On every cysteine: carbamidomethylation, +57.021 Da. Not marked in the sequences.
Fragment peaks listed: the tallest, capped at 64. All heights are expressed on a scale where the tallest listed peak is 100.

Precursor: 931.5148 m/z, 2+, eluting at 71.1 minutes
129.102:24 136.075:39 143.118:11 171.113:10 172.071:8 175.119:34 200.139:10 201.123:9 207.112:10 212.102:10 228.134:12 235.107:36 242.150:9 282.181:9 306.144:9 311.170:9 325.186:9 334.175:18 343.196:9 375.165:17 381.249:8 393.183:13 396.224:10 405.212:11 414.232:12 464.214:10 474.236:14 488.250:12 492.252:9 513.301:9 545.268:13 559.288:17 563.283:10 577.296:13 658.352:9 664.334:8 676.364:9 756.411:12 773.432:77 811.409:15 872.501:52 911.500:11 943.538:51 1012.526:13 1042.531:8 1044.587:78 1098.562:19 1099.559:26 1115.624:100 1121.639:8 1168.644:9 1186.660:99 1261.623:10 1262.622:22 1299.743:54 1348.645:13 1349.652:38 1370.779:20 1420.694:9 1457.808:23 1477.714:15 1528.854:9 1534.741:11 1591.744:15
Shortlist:
- YAVASALAATAVPALVMSR: confident
PTMs: none; Calculated monoisotopic mass: 1861.0132 Da; Bonds covered: 12 of 18; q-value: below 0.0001; Neutral mass: 1861.015 Da; Residues the ladder does not order: Y1-A2, S5-A6, P13-L15, V16-S18
Peak identities:
m/z 175.119: y1
m/z 773.432: y7
m/z 872.501: y8
m/z 943.538: y9
m/z 1044.587: y10
m/z 1115.624: y11
m/z 1299.743: y13
m/z 1457.808: y15
m/z 1528.854: y16
m/z 235.107: b2
m/z 334.175: b3
m/z 405.212: b4
m/z 563.283: b6
m/z 676.364: b7
m/z 1370.779: b15
m/z 756.411: y7-NH3
m/z 474.236: b5-H2O
m/z 545.268: b6-H2O
m/z 658.352: b7-H2O
m/z 1168.644: b13-H2O
m/z 207.112: a2
m/z 143.118: internal AV-CO
m/z 171.113: internal AV
m/z 242.150: internal AVA
m/z 282.181: internal PAL
m/z 343.196: internal ASAL
m/z 381.249: internal VPAL
m/z 136.075: immonium Y

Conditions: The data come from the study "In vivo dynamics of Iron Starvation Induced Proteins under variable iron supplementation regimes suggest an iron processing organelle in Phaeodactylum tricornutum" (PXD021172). organism=Phaeodactylum tricornutum. Sample conditions: material: cells. Protein cleavage by trypsin. Measurements were performed with Q Exactive Plus as the instrument.